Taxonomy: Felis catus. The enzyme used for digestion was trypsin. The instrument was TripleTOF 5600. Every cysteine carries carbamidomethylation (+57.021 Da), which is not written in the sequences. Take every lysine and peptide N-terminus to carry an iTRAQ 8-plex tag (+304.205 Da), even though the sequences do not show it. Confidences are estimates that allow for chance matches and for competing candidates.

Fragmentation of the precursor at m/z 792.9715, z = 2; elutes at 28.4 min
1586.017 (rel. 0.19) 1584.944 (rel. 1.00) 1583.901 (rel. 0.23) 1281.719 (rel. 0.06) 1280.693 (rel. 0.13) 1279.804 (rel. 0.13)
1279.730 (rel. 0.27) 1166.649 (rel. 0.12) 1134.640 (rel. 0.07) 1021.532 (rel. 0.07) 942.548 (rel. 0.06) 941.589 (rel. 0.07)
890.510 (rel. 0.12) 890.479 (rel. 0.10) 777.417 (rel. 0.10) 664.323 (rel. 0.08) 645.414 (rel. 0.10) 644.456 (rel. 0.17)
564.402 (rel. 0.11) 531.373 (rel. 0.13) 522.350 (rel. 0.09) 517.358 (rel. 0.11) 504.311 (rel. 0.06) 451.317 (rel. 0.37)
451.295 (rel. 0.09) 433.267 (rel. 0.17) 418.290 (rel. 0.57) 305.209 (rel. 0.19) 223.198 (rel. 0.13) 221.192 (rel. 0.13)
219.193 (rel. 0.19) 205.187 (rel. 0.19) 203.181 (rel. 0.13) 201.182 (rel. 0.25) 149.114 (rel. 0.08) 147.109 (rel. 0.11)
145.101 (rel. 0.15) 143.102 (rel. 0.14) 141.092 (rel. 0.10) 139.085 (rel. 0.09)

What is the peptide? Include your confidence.
  QACILMIK: 0.99

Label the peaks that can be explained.
1584.94 -> prec+; 451.32 -> y1+; 305.21 -> tag ion; 433.27 -> b1+; 890.51 -> b5+; 564.40 -> y2+; 777.42 -> b4+; 1021.53 -> b6+; 1134.64 -> b7+; 504.31 -> b2+

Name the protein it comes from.
Myosin heavy chain 11 (MYH11, A0ABI7XLU1), residues 752 to 759.

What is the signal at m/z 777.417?
m/z 777.417 = b4+; the first 4 residues (QACI), charge 1+.

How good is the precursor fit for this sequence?
The calculated m/z comes out at 792.9749, for an error of -4.3 ppm.